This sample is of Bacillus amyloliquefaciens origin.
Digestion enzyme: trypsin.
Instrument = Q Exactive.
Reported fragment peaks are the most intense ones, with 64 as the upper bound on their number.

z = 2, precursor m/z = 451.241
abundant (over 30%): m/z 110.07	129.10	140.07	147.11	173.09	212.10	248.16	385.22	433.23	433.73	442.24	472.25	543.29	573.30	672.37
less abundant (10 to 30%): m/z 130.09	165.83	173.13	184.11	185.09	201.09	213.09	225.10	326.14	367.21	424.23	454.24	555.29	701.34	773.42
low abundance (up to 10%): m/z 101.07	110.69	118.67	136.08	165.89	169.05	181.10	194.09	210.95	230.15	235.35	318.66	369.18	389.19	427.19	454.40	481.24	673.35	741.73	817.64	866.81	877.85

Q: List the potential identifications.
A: {"QTVTSHTK": 0.99}

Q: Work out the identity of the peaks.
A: 147.11 is y_1 | 248.16 is y_2 | 385.22 is y_3 | 472.25 is y_4 | 573.30 is y_5 | 672.37 is y_6 | 773.42 is y_7 | 129.10 is y_1-H2O | 130.09 is y_1-NH3 | 230.15 is y_2-H2O | 367.21 is y_3-H2O | 454.24 is y_4-H2O | 555.29 is y_5-H2O | 212.10 is b_2-H2O | 213.09 is b_2-NH3 | 318.66 is b_6-H2O++ | 369.18 is b_7-H2O++ | 101.07 is a_1 | 442.24 is precursor-H2O++ | 225.10 is internal SH | 326.14 is internal TSH | 427.19 is internal TSHT | 110.07 is imm(H)

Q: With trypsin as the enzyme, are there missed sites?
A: None.